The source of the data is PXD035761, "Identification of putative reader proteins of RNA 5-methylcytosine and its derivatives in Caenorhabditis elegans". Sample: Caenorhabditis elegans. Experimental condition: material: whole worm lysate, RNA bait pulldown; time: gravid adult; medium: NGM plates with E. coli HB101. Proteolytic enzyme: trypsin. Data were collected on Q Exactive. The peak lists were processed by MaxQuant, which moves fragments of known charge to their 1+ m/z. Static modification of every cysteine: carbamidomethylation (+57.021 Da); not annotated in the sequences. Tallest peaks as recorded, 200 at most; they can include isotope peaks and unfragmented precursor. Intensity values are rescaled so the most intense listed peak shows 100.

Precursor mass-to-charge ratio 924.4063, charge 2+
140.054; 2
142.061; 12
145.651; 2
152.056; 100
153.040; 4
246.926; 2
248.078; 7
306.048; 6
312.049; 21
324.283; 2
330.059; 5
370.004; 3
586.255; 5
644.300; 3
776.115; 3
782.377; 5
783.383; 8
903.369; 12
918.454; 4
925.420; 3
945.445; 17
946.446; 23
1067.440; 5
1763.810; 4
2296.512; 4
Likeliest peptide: RGEQDPVYPSLNDNDE - 60%
Fragment matches: 903.369 -> y8; 586.255 -> b5; 782.377 -> b7; 945.445 -> b8